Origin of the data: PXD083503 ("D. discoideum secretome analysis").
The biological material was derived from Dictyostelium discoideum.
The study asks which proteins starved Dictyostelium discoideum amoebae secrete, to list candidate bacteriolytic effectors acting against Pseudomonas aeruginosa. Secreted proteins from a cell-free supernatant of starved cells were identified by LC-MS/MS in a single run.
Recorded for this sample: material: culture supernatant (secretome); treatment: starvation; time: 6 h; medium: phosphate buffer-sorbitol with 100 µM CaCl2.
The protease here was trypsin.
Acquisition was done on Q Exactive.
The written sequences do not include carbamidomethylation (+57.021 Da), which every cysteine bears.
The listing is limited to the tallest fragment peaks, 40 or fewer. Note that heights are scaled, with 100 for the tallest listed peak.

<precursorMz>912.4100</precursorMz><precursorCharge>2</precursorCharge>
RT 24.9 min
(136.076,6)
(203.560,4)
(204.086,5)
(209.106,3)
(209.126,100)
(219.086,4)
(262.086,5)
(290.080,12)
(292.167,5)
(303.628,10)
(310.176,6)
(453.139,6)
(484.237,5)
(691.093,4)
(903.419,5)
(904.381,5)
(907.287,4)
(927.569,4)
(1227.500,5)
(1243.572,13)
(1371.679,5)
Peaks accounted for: [(310.176, "y_2 +YK"), (484.237, "y_4 +SS"), (1243.572, "y_12"), (1371.679, "y_13 +K"), (290.080, "b_2 +CE"), (453.139, "b_3 +Y"), (1227.500, "b_11"), (292.167, "y_2-H2O"), (262.086, "a_2"), (903.419, "prec-H2O(2+)"), (136.076, "Imm-Y")]
Peptide candidates:
#1 CEYKSENSGATLSSYK: very likely
Chemical formula: C76H118N20O30S
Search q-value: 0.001
Protein's organism: Dictyostelium discoideum